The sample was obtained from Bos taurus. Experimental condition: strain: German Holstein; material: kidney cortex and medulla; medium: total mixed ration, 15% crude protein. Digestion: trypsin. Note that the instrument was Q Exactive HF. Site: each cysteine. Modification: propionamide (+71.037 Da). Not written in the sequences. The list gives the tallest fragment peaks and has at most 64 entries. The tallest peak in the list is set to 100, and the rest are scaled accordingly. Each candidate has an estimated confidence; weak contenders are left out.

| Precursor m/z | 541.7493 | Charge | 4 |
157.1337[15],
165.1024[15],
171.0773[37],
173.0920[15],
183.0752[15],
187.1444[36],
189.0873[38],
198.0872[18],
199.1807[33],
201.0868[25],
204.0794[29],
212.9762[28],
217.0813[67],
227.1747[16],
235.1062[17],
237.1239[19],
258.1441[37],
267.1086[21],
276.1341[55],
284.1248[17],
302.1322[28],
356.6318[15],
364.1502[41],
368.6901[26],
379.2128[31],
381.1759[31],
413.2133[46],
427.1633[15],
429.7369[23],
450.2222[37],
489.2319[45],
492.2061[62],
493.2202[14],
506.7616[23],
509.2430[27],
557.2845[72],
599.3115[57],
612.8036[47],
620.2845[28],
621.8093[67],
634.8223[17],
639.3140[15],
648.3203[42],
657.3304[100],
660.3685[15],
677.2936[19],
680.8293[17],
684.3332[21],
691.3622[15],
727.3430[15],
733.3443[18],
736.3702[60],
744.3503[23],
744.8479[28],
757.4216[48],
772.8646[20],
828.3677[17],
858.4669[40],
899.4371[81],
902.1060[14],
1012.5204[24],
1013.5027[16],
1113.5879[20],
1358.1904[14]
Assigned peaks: 173.0920 internal AE-CO | 183.0752 internal AE-H2O | 189.0873 a2 | 201.0868 internal AE | 217.0813 b2 | 258.1441 y2-H2O | 267.1086 internal HE | 276.1341 internal FQ | 284.1248 internal AET-H2O | 302.1322 internal AET | 364.1502 b3 | 368.6901 y6^2 | 413.2133 y3 | 450.2222 y7^2 | 492.2061 b4 | 506.7616 y8^2 | 557.2845 y9^2 | 599.3115 y5 | 612.8036 y10-H2O^2 | 621.8093 y10^2 | 648.3203 y11-H2O^2 | 657.3304 y11^2 | 677.2936 b6 | 736.3702 y6 | 744.3503 y12^2 | 744.8479 y12^2+i | 772.8646 y13^2 | 828.3677 y14-NH3^2 | 899.4371 y7 | 1012.5204 y8 | 1113.5879 y9
Rank 1: TDFQQGCAETLYHSVHEK [firm, 99%]
Formula: C93H138N26O32S
Error: -0.5 ppm
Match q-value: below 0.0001
Source protein: Persulfide dioxygenase ETHE1, mitochondrial (ETHE1, Q3T094)
Position in protein: 164-181
Taxon: Bos taurus
Order taken from the database: T1-D2, S14-V15, H16-K18